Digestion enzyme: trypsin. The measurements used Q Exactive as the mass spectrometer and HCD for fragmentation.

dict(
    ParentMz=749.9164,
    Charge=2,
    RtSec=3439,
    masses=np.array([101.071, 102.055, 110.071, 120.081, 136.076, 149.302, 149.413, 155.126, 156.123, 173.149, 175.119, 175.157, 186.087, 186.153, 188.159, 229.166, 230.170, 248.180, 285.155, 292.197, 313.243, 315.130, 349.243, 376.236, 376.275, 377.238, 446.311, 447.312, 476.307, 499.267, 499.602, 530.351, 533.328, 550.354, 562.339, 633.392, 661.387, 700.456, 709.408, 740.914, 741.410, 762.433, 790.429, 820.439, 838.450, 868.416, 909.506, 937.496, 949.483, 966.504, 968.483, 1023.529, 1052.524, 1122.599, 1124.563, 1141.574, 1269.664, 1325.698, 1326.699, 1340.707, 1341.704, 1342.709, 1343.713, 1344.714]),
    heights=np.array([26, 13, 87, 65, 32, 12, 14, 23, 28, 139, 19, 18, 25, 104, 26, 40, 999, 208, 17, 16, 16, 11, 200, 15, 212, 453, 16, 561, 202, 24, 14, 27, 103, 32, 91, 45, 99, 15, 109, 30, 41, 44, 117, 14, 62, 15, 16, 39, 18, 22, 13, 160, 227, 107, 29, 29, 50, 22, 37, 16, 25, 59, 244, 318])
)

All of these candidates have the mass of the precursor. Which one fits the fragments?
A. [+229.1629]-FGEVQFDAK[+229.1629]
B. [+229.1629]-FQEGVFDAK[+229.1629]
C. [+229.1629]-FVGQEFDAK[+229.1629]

Best fit: C

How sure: 99%
What each peak is:
101.071 → Imm-Q
102.055 → Imm-E
120.081 → Imm-F
186.087 → internal-GQ
230.170 → tag ion
285.155 → internal-VGQ
315.130 → internal-GQE
349.243 → a1
376.275 → y1
377.238 → b1
447.312 → y2
476.307 → b2
533.328 → b3
562.339 → y3
633.392 → a4
661.387 → b4
709.408 → y4
740.914 → parent-H2O(2+)
741.410 → parent-NH3(2+)
762.433 → a5
790.429 → b5
820.439 → y5-H2O
838.450 → y5
909.506 → a6
937.496 → b6
949.483 → y6-NH3
966.504 → y6
1023.529 → y7
1052.524 → b7
1122.599 → y8